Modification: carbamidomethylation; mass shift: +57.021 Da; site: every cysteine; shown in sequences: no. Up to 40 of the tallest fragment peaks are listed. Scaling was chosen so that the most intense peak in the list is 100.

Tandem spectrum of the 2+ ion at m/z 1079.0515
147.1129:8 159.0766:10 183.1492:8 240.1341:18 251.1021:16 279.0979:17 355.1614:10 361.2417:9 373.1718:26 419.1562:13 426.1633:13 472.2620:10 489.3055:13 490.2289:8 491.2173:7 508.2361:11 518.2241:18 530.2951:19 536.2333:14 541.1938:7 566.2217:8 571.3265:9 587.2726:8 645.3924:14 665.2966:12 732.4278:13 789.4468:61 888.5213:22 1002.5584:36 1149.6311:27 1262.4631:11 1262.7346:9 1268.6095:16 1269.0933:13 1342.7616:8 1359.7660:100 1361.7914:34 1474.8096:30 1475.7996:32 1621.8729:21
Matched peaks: 147.1129 [y1] | 159.0766 [b2] | 240.1341 [b3-H2O] | 251.1021 [int(DY-CO)] | 279.0979 [int(DY)] | 355.1614 [b4-H2O] | 361.2417 [y3] | 373.1718 [b4] | 426.1633 [int(DYF)] | 489.3055 [y4] | 518.2241 [b5-H2O] | 536.2333 [b5] | 541.1938 [int(DYFD)] | 571.3265 [int(PLFNV)] | 645.3924 [y6] | 665.2966 [b6-H2O] | 732.4278 [y7] | 789.4468 [y8] | 888.5213 [y9] | 1002.5584 [y10] | 1149.6311 [y11] | 1359.7660 [y13] | 1474.8096 [y14] | 1621.8729 [y15]
Proposed peptide: GTVDYFDPLFNVGSGVQTIK (prob. 99%)
Mods: none; Mass error: +4.4 ppm; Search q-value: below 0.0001; Protein match: peptidylprolyl isomerase (B9G79_00070, A0A1Z3N3M0); Residues: 230-249; Protein's organism: Bdellovibrio bacteriovorus; Order not fixed by the main ion series: G1-T2, V3-D4, P8-L9, G15-V16, T18-I19

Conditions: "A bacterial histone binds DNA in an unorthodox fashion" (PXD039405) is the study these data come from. Sample conditions: organism: Bdellovibrio bacteriovorus; material: cells; extract: whole cell extract; method: Q Exactive, HCD, 120 min gradient. Protease for the digest: trypsin. The peptide ions were fragmented by HCD.